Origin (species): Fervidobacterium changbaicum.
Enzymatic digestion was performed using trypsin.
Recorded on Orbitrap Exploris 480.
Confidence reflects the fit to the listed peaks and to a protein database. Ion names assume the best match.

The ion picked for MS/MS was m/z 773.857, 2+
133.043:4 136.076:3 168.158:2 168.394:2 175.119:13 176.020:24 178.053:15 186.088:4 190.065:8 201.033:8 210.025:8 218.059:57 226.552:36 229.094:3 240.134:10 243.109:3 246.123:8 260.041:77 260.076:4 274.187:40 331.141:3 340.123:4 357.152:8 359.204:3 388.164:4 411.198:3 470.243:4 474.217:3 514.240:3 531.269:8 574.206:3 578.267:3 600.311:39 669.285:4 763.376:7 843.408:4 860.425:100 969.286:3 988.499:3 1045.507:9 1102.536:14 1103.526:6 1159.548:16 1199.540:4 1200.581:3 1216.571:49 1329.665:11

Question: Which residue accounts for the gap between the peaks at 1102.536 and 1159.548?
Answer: A residue mass of 57.021, that of glycine (G), matches the observed gap of 57.012.

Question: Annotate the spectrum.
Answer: y1 +R = 175.119; y2 +V = 274.187; y5 +PND = 600.311; y6 +Y = 763.376; y7 +P = 860.425; y9 +GQ = 1045.507; y10 +G = 1102.536; y11 +G = 1159.548; y12 +G = 1216.571; y13 +I = 1329.665; b2 +GC[+57.0215] = 218.059; b3 +I = 331.141; b4 +G = 388.164; y7-NH3 = 843.408; y12-NH3 = 1199.540; b8-H2O = 669.285; a2 = 190.065; internal GQ = 186.088; internal GGGG = 229.094; internal GGQ = 243.109; immonium C(cam) = 133.043; immonium Y = 136.076

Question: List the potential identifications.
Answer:
#1 GC[+57.0215]IGGGGQPYPNDVR, secure

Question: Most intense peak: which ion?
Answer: The identity of the m/z 860.425 peak is y7: the last 7 residues (PYPNDVR), charge 1+.

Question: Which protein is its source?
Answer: 4Fe-4S dicluster domain-containing protein (CBS1_01710, A0ABX5QQC3), residues 490 to 504.